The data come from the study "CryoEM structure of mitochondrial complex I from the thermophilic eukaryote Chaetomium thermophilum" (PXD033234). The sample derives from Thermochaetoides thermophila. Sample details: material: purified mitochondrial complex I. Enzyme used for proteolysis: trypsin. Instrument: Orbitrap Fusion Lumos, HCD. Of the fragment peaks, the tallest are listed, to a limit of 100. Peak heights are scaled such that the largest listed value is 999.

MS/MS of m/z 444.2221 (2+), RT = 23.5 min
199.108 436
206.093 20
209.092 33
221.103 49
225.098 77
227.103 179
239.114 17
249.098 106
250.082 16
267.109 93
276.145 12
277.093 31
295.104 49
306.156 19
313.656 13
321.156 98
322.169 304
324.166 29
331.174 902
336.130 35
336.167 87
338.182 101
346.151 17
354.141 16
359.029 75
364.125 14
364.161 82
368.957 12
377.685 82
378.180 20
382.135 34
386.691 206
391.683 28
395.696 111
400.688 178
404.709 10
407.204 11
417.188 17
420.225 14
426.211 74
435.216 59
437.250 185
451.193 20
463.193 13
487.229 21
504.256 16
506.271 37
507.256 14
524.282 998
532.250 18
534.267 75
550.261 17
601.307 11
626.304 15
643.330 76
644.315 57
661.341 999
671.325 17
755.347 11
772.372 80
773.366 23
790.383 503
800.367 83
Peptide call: PEHSVYR
Certainty: 98%
Runners-up: n/a
Molecular formula: C39H58N12O12
Calculated monoisotopic mass: 886.4297 Da
Backbone bonds with an ion: 5 of 6
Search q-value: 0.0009
Protein match: NADH-ubiquinone oxidoreductase-like protein (CTHT_0029890, G0S8H4)
Protein positions: 64-70
Taxon: Chaetomium thermophilum
Neutral mass: 886.430 Da
Termini: one end was not made by the enzyme
What each peak is: 338.182 y2 +YR, 437.250 y3 +V, 524.282 y4 +S, 661.341 y5 +H, 331.174 y5(2+), 790.383 y6 +E, 395.696 y6(2+), 227.103 b2 +PE, 364.161 b3 +H, 451.193 b4 +S, 550.261 b5 +V, 321.156 y2-NH3, 420.225 y3-NH3, 506.271 y4-H2O, 507.256 y4-NH3, 643.330 y5-H2O, 644.315 y5-NH3, 322.169 y5-H2O(2+), 772.372 y6-H2O, 386.691 y6-H2O(2+), 209.092 b2-H2O, 346.151 b3-H2O, 532.250 b5-H2O, 199.108 a2, 336.167 a3, 435.216 parent-H2O(2+), 225.098 internal HS, 239.114 internal EH-CO, 249.098 internal EH-H2O, 267.109 internal EH, 306.156 internal HSV-H2O, 324.166 internal HSV, 336.130 internal EHS-H2O, 354.141 internal EHS, 487.229 internal HSVY